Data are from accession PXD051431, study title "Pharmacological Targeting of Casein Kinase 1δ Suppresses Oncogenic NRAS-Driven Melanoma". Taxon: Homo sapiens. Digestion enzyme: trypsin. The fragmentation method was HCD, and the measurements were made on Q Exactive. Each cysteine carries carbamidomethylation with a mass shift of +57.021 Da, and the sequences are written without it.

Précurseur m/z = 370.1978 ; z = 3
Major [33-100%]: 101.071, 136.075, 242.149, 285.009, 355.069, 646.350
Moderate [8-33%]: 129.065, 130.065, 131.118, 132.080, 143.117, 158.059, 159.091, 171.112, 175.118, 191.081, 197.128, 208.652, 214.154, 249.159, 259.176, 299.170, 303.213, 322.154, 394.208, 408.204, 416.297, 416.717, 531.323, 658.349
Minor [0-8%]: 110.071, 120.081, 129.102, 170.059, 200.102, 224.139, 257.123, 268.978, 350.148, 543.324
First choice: LYWDDLKR (99%)
Molecular formula: C52H77N13O14
Calculated monoisotopic mass: 1107.5713 Da
Error: +0.2 ppm
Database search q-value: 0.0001
Precursor neutral mass: 1107.572 Da
Residues the ladder does not order: L1-Y2
Interpreted peaks:
| m/z | ion |
|---|---|
| 136.08 | imm Y |
| 159.09 | imm W |
| 175.12 | y1 |
| 208.65 | y3++ |
| 249.16 | a2 |
| 303.21 | y2 |
| 408.20 | y6-NH3++ |
| 416.30 | y3 |
| 416.72 | y6++ |
| 531.32 | y4 |
| 646.35 | y5 |